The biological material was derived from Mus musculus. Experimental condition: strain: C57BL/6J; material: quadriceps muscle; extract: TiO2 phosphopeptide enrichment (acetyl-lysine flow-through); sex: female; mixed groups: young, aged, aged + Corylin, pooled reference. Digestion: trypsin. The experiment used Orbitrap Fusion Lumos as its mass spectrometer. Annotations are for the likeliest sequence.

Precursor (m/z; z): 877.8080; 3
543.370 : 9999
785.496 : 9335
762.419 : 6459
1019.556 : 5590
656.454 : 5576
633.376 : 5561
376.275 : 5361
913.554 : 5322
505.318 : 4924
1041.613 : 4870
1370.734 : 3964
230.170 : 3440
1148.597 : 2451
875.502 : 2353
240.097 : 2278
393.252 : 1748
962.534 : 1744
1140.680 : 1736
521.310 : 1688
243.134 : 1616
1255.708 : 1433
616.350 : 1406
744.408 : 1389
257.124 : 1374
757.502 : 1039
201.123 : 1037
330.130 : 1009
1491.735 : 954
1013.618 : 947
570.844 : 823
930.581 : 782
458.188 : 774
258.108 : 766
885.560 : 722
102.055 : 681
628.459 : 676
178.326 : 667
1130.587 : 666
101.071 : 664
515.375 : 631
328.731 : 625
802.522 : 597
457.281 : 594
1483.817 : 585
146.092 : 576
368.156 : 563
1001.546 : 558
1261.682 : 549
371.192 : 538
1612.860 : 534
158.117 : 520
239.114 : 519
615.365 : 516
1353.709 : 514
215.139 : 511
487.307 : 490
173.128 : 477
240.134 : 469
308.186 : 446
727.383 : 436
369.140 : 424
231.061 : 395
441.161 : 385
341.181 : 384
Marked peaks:
- 376.275: y1
- 505.318: y2
- 633.376: y3
- 762.419: y4
- 875.502: y5
- 962.534: y6
- 1019.556: y7
- 1148.597: y8
- 1261.682: y9
- 1491.735: y11
- 543.370: b2
- 656.454: b3
- 328.731: b3^2+
- 785.496: b4
- 393.252: b4^2+
- 913.554: b5
- 457.281: b5^2+
- 1041.613: b6
- 521.310: b6^2+
- 1140.680: b7
- 570.844: b7^2+
- 1255.708: b8
- 1370.734: b9
- 1483.817: b10
- 1612.860: b11
- 487.307: y2-H2O
- 615.365: y3-H2O
- 616.350: y3-NH3
- 308.186: y3-H2O^2+
- 744.408: y4-H2O
- 1001.546: y7-H2O
- 1130.587: y8-H2O
- 1353.709: b9-NH3
- 515.375: a2
- 628.459: a3
- 757.502: a4
- 885.560: a5
- 1013.618: a6
- 173.128: int(SL-CO)
- 201.123: int(SL)
- 215.139: int(LE-CO)
- 231.061: int(DD)
- 240.097: int(EQ-H2O)
- 243.134: int(LE)
- 257.124: int(QQ)
- 258.108: int(EQ)
- 330.130: int(VDD)
- 371.192: int(LEQ)
- 458.188: int(QVDD)
- 101.071: Q immonium
- 102.055: E immonium
- 230.170: intact tag
Peptide matches:
1) [+229.1629]-IK[+72.0211]LEQQVDDLEGSLEQEK[+229.1629] (75%)